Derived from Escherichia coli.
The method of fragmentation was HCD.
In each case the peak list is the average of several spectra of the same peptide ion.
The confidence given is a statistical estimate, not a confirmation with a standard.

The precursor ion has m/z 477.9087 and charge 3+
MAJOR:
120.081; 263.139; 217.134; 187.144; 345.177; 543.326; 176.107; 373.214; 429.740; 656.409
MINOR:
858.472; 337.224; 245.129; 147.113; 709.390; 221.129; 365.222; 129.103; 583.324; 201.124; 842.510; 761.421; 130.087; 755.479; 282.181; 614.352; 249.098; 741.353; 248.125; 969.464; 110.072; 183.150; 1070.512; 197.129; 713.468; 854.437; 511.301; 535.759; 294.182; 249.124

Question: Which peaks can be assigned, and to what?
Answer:
ion	m/z
y1+	147.113
y4+	511.301
y6+	741.353
y7+	854.437
y8+	969.464
y9+	1070.512
y9++	535.759
b2+	249.124
y1-H2O+	129.103
y1-NH3+	130.087
a2+	221.129
Imm-H	110.072
Imm-F	120.081

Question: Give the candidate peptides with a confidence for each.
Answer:
#1 FTLTDLDDHNLK [0.99]

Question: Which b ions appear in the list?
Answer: b2.

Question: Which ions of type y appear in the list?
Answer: y1, y4, y6, y7, y8 and y9.